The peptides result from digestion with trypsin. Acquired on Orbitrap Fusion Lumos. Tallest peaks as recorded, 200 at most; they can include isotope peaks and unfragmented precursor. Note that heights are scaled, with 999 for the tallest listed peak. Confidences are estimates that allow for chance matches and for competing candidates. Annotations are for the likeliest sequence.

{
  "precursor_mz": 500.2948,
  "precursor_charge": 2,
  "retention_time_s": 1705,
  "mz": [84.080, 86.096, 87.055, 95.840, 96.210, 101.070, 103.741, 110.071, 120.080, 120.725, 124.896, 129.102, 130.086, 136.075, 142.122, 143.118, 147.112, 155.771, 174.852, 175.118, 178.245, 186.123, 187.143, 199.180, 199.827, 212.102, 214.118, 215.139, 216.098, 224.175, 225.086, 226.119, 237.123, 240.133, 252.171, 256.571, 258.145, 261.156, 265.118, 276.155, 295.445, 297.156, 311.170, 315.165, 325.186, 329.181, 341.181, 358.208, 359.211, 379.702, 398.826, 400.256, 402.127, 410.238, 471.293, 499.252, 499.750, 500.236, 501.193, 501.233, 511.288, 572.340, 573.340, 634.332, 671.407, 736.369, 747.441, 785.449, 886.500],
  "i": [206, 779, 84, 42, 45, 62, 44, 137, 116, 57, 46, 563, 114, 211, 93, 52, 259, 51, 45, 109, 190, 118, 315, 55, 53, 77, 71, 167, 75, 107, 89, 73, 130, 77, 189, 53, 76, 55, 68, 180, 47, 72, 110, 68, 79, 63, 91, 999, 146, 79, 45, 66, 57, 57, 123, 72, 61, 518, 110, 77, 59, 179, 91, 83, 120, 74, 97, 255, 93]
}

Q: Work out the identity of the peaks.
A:
358.21 y3+
86.10 Imm-L/I
129.10 y1-H2O+
187.14 a2+
147.11 y1+
785.45 y7+
84.08 Imm-K-NH3
572.34 y5+
215.14 b2+
359.21 y3+ isotope
471.29 y4+
671.41 y6+
186.12 int. NV-CO
130.09 y1-NH3+
311.17 b3-H2O+
886.50 y8+
341.18 y3-NH3+
573.34 y5+ isotope
87.06 Imm-N
325.19 int. IPN
212.10 int. PN
216.10 int. TN
297.16 int. TNV-H2O
214.12 int. NV
315.17 int. TNV
329.18 b3+
511.29 b5-H2O+
410.24 b4-H2O+
261.16 y2+

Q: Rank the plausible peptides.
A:
1. LTNVTIPNK	0.99

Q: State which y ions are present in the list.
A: y1, y2, y3, y4, y5, y6, y7 and y8.

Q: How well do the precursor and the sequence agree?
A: Taking 500.2953 as the calculated m/z, the error equals -1.0 ppm.

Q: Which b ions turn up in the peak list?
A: b2 and b3.

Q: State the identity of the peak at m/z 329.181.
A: m/z 329.181 is labelled b3+, which refers to the first 3 residues (LTN), charge 1+.